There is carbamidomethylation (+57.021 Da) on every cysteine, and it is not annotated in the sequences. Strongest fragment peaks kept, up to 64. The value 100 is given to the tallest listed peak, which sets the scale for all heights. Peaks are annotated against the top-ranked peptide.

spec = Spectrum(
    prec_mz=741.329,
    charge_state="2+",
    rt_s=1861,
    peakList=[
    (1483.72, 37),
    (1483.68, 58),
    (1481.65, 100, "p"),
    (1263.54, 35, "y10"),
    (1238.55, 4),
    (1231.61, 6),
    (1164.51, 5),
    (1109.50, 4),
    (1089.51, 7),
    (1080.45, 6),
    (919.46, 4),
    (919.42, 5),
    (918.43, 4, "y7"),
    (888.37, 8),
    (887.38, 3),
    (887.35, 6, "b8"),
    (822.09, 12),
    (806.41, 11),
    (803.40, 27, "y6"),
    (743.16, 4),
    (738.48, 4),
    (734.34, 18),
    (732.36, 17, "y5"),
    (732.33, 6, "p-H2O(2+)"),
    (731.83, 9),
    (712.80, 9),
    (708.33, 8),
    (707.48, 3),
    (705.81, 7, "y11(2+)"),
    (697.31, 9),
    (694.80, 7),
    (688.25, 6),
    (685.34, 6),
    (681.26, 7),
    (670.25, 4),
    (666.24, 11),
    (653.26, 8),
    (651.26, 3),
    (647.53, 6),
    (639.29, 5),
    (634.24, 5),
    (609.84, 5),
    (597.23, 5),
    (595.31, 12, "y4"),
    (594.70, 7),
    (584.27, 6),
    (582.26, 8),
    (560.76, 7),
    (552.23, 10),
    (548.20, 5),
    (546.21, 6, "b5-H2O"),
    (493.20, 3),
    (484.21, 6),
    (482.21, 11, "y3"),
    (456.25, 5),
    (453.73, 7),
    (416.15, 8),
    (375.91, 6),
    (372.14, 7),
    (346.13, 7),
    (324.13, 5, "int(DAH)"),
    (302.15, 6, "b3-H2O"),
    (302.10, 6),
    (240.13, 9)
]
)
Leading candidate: AFTQ[+0.9840]DDAHIFCR
Estimated probability: 0.98
PTMs: deamidation on Q4; Monoisotopic mass: 1480.6405 Da; Protein: Threonine--tRNA ligase (thrS, B8GZS7); Precursor neutral mass: 1480.643 Da; Residues the ladder does not order: T3-D5, F10-R12

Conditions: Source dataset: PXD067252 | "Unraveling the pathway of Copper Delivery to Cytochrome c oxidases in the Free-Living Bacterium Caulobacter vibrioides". Derived from Caulobacter vibrioides NA1000. Conditions of this sample: strain: NA1000; material: whole cells. Proteolysis was carried out with trypsin. Acquisition was done on timsTOF Pro.